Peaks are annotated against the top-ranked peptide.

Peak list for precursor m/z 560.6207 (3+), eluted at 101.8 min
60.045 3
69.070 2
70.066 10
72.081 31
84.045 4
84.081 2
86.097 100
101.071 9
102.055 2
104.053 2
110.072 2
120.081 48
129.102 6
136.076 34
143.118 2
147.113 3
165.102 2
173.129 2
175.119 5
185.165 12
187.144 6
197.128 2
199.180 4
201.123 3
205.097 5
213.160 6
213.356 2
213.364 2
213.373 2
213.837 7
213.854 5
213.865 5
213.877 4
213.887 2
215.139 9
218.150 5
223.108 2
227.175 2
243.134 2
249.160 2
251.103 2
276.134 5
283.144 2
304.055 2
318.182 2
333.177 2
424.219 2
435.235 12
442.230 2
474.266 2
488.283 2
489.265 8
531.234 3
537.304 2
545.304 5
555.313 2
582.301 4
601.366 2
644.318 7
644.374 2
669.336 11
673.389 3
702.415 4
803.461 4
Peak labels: L/I immonium (86.097), F immonium (120.081), Y immonium (136.076), y3 (435.235), y5 (669.336), P immonium (70.066), Q immonium (101.071), b2 (215.139), a2 (187.144), y1 (175.119), FQ internal (276.134), y4 (582.301), Q-NH3 immonium (84.045), SI internal (201.123), S immonium (60.045), b6-H2O (555.313), b5-H2O (442.230), b2-H2O (197.128), SI-CO internal (173.129), y4-NH3²⁺ (283.144)
Possible identities:
#1 ITASSIYFQSFPYR (90%)
Molecular formula: C80H114N18O22
Matched intensity: 61%
From protein: Serine hydroxymethyltransferase (CNAG_04601, J9VY95)
Protein positions: 175-188
Observed mass: 1678.840 Da
Another precursor seems to contribute: RVC(+57.02)DLISYIAGVDAK/3 at m/z 560.63, with y1 (147.113), y2 (218.150), y3 (333.177), y5 (489.265), b4 (531.234), b5 (644.318), y7 (673.389)

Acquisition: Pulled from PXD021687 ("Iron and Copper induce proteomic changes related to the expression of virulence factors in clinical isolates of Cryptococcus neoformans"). The sample material stems from Cryptococcus neoformans VNI. Cells were broken by bead beating in lysis buffer and the cytoplasmic extract was cleaned on a concentrator gel. Proteins were reduced, alkylated and digested in-gel with trypsin. Label-free nanoLC-MS/MS was run on an EASY-nLC1000 with a Q Exactive HF. The sample was digested using trypsin. The instrument was Q Exactive HF.